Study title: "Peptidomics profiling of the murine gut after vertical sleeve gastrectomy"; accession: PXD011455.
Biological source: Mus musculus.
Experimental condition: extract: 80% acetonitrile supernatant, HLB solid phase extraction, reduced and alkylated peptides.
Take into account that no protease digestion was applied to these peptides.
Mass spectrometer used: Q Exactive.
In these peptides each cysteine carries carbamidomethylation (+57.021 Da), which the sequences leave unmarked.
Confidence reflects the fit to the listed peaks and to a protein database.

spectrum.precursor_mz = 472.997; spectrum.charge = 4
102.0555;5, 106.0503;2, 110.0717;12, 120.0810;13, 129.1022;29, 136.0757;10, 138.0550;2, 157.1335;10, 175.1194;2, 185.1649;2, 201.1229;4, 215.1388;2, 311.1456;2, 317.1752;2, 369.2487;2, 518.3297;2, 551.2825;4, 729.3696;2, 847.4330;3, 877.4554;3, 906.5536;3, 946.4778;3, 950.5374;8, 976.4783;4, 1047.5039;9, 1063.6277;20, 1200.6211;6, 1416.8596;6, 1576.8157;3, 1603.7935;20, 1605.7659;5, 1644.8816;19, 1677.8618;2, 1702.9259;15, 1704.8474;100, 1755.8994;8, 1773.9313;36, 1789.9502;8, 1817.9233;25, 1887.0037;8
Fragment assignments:
y7+	847.4330
y8+	976.4783
y9+	1047.5039
y13+	1605.7659
y14+	1704.8474
y15+	1817.9233
b6+	729.3696
y1-H2O+	102.0555
a2+	157.1335
Peptide: ALVRECLAETERNART
Posterior probability: 0.90
Modifications: only the fixed ones
Formula: C76H133N27O27S
Backbone bonds with an ion: 7 of 15
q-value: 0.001
Protein's organism: Mus musculus
Observed mass: 1887.959 Da
Order not fixed by the main ion series: R4-C6, T10-T16